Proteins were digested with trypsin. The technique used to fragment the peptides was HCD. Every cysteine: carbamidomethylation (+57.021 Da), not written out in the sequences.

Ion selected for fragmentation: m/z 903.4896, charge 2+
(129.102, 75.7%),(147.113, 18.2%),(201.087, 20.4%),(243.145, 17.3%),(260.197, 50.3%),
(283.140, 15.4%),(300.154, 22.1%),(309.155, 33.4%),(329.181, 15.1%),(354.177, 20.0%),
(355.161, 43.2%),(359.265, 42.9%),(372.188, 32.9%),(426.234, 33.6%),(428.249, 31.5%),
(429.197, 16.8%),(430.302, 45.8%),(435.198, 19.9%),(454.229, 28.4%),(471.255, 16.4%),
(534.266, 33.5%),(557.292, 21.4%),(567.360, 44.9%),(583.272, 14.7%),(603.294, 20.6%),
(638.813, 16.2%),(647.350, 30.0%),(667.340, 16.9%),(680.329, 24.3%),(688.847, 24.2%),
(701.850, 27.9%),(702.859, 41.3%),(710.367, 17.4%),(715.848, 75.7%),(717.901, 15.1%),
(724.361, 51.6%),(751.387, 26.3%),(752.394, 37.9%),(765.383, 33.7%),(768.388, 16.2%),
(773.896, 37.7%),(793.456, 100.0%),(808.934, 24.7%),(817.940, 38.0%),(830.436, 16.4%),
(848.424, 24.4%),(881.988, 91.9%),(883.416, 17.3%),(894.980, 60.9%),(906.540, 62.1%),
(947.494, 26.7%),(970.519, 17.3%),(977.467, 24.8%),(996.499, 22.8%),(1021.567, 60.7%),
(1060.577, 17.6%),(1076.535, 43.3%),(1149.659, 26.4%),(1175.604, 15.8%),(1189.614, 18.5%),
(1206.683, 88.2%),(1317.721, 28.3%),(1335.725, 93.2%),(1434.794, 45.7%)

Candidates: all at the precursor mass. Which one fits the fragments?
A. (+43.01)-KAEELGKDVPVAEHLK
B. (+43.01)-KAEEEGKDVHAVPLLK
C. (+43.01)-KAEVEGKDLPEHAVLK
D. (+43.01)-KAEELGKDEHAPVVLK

C

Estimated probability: 0.99
Annotation:
129.102  y1-H2O
147.113  y1
201.087  int AE
243.145  b2
260.197  y2
300.154  int AEV
354.177  b3-H2O
355.161  b3-NH3
359.265  y3
372.188  b3
429.197  int AEVE
430.302  y4
435.198  int PEHA
454.229  b4-NH3
471.255  b4
534.266  int PEHAV
567.360  y5
583.272  b5-NH3
647.350  int PEHAVL
680.329  b12-NH3++
688.847  b12++
715.848  b13-NH3++
717.901  y13++
724.361  b13++
765.383  b14-NH3++
768.388  b7-NH3
773.896  b14++
793.456  y7
808.934  y15-H2O++
817.940  y15++
830.436  b15++
883.416  b8-NH3
894.980  p-NH3++
906.540  y8
996.499  b9-NH3
1021.567  y9
1149.659  y10
1206.683  y11
1317.721  y12-H2O
1335.725  y12
1434.794  y13